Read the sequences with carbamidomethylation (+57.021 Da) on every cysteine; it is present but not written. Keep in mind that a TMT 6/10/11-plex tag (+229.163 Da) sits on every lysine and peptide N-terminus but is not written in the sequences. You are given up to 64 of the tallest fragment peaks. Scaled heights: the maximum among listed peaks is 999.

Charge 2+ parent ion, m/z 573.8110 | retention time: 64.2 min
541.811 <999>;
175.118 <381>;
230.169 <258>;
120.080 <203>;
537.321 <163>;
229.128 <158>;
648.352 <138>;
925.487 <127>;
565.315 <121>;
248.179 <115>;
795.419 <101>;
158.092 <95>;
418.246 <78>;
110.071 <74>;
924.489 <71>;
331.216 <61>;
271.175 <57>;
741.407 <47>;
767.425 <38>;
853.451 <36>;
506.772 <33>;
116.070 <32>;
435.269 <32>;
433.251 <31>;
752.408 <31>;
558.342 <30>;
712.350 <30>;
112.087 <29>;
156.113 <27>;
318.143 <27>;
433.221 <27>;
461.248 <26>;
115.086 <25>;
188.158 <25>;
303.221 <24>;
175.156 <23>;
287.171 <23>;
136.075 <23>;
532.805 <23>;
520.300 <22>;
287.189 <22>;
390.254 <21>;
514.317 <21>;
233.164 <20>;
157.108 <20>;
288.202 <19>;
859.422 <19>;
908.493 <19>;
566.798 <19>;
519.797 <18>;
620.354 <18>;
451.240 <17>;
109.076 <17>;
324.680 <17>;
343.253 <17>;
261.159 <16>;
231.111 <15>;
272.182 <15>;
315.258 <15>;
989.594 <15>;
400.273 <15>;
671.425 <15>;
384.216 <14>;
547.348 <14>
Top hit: TSFM(ox)FLR
Estimated confidence: fairly high
Molecular formula: C50[13C]4H84N11[15N]O13S; Calculated mass: 1145.6106 Da; Precursor mass error: -2.8 ppm; Backbone bonds with an ion: 6 of 6; Protein match: [Pyruvate dehydrogenase (acetyl-transferring)] kinase isozyme 1, mitochondrial (Pdk1, Q8BFP9); Taxon: Mus musculus; Measured neutral mass: 1145.607 Da; Order not shown by the fragments: none
Peaks accounted for:
541.811 <999> "precursor-CH4SO++";
175.118 <381> "y1";
230.169 <258> "whole tag";
120.080 <203> "imm. F";
537.321 <163> "a3";
229.128 <158> "n/a";
648.352 <138> "b4-CH4SO";
925.487 <127> "n/a";
565.315 <121> "b3";
248.179 <115> "n/a";
795.419 <101> "b5-CH4SO";
158.092 <95> "y1-NH3";
418.246 <78> "b2";
110.071 <74> "n/a";
924.489 <71> "n/a";
331.216 <61> "b1";
271.175 <57> "y2-NH3";
741.407 <47> "n/a";
767.425 <38> "n/a";
853.451 <36> "n/a";
506.772 <33> "n/a";
116.070 <32> "n/a";
435.269 <32> "y3";
433.251 <31> "n/a";
752.408 <31> "y6-CH4SO";
558.342 <30> "n/a";
712.350 <30> "b4";
112.087 <29> "imm. R-NH3";
156.113 <27> "n/a";
318.143 <27> "n/a";
433.221 <27> "n/a";
461.248 <26> "n/a";
115.086 <25> "n/a";
188.158 <25> "n/a";
303.221 <24> "a1";
175.156 <23> "n/a";
287.171 <23> "n/a";
136.075 <23> "n/a";
532.805 <23> "n/a";
520.300 <22> "n/a";
287.189 <22> "n/a";
390.254 <21> "a2";
514.317 <21> "n/a";
233.164 <20> "n/a";
157.108 <20> "y1-H2O";
288.202 <19> "y2";
859.422 <19> "b5";
908.493 <19> "n/a";
566.798 <19> "n/a";
519.797 <18> "n/a";
620.354 <18> "n/a";
451.240 <17> "n/a";
109.076 <17> "n/a";
324.680 <17> "n/a";
343.253 <17> "n/a";
261.159 <16> "n/a";
231.111 <15> "n/a";
272.182 <15> "n/a";
315.258 <15> "n/a";
989.594 <15> "n/a";
400.273 <15> "n/a";
671.425 <15> "n/a";
384.216 <14> "n/a";
547.348 <14> "n/a"

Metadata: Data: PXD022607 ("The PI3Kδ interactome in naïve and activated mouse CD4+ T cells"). The sample under study is from Mus musculus. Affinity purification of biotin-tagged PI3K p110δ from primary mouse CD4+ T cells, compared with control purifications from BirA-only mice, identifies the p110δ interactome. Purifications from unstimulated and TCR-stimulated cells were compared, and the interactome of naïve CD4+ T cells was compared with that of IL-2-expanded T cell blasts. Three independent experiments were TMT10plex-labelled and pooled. Sample conditions: material: CD4+ T cell blasts; extract: streptavidin affinity purification; mixed: p110δ-AviTag vs control pull-down, unstimulated vs TCR-stimulated. Proteolytic enzyme: trypsin. MS instrument: Q Exactive Plus | fragmentation: HCD.